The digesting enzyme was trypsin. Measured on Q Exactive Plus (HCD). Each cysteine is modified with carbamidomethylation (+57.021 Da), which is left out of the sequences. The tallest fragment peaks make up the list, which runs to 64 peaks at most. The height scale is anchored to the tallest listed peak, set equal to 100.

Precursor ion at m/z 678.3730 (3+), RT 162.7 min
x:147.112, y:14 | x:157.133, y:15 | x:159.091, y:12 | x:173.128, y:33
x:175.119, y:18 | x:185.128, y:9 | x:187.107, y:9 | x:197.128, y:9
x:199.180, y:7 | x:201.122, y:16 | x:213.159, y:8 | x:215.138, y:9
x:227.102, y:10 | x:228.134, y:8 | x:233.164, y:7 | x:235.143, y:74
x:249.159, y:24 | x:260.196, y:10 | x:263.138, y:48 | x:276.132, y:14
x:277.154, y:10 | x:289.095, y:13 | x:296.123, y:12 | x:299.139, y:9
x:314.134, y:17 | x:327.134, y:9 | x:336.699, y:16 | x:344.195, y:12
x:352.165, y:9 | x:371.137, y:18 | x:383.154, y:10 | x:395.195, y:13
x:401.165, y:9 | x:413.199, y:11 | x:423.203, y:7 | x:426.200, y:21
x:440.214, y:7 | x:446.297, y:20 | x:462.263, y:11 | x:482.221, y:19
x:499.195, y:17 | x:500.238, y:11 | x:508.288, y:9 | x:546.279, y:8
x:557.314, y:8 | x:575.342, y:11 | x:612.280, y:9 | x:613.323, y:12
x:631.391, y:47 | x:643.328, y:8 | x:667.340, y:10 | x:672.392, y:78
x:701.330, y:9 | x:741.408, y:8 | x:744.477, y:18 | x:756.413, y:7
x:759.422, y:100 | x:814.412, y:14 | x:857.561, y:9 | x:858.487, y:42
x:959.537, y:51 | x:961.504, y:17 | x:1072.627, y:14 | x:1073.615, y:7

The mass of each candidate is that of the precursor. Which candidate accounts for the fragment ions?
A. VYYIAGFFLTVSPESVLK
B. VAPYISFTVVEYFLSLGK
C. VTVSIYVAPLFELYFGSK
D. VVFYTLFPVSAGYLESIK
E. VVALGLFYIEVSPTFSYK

A, which is VYYIAGFFLTVSPESVLK. The matched b and y ions number 14 for A, 1 for B, 2 for C, 2 for D and 2 for E.

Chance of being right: 0.99
Interpreted peaks:
| m/z | ion |
|---|---|
| 759.422 | y7 |
| 672.392 | y6 |
| 235.143 | a2 |
| 959.537 | y9 |
| 263.138 | b2 |
| 858.487 | y8 |
| 173.128 | internal TV-CO |
| 249.159 | internal YI-CO |
| 426.200 | b3 |
| 446.297 | y4 |
| 314.134 | internal SPE |
| 336.699 | y6^2+ |
| 201.122 | internal TV |
| 157.133 | internal IA-CO |
| 1072.627 | y10 |
| 147.112 | y1 |
| 814.412 | b7 |
| 276.132 | internal AGF |
| 296.123 | internal SPE-H2O |
| 575.342 | y5 |
| 413.199 | internal VSPE |
| 260.196 | y2 |
| 277.154 | internal YI |
| 227.102 | internal PE |
| 667.340 | b6 |
| 327.134 | internal YY |
| 187.107 | internal VS |
| 185.128 | internal IA |
| 352.165 | internal GFF |
| 401.165 | internal SPES |
| 299.139 | internal YY-CO |
| 215.138 | y4-NH3^2+ |
| 741.408 | y7-H2O |
| 213.159 | internal VL |
| 423.203 | internal AGFF |
| 440.214 | internal YYI |